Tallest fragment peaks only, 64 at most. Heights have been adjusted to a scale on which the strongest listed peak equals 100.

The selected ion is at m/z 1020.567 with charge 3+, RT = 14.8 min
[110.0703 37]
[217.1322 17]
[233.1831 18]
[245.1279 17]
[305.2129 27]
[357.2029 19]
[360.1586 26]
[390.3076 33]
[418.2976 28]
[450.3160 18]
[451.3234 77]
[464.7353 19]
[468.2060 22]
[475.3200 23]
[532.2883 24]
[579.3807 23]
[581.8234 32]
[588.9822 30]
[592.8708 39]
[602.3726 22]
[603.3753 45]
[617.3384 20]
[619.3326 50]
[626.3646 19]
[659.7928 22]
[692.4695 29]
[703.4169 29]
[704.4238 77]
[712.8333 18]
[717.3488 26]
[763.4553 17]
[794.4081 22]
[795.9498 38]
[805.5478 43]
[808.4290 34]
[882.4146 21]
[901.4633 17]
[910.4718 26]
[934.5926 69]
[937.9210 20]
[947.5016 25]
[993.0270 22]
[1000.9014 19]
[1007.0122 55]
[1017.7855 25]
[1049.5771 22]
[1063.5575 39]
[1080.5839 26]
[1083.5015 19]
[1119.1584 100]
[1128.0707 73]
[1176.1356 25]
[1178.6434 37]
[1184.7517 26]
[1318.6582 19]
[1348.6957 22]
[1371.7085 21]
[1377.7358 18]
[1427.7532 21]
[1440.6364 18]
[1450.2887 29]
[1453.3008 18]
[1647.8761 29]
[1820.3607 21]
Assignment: (+304.21)-LGQTPFDVADEGLVEHLELLQK(+304.21)
Estimated probability: 0.99
Monoisotopic mass: 3058.6836 Da | Share of listed intensity explained: 47% | Cleavages seen: 15 of 21 | Organism: Homo sapiens | Neutral mass: 3058.679 Da
Marked peaks:
m/z 110.0703: immonium H
m/z 217.1322: int(PF-CO)
m/z 245.1279: int(PF)
m/z 305.2129: tag ion
m/z 360.1586: int(PFD)
m/z 390.3076: a1
m/z 418.2976: b1
m/z 451.3234: y1
m/z 475.3200: b2
m/z 579.3807: y2
m/z 592.8708: y7 2+
m/z 603.3753: b3
m/z 692.4695: y3
m/z 704.4238: b4
m/z 763.4553: y10 2+
m/z 805.5478: y4
m/z 934.5926: y5
m/z 1007.0122: b16 2+
m/z 1063.5575: b7
m/z 1128.0707: b18 2+
m/z 1178.6434: y18 2+
m/z 1184.7517: y7
m/z 1348.6957: b10
m/z 1647.8761: b13

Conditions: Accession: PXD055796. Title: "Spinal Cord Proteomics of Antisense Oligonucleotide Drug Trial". The origin of the sample is Homo sapiens. Sample conditions: run type: fraction series; material: spinal cord tissue; extract: high-pH reversed-phase peptide fraction; fraction: 87. Proteolysis was carried out with trypsin. Run on Orbitrap Astral, fragmented with HCD.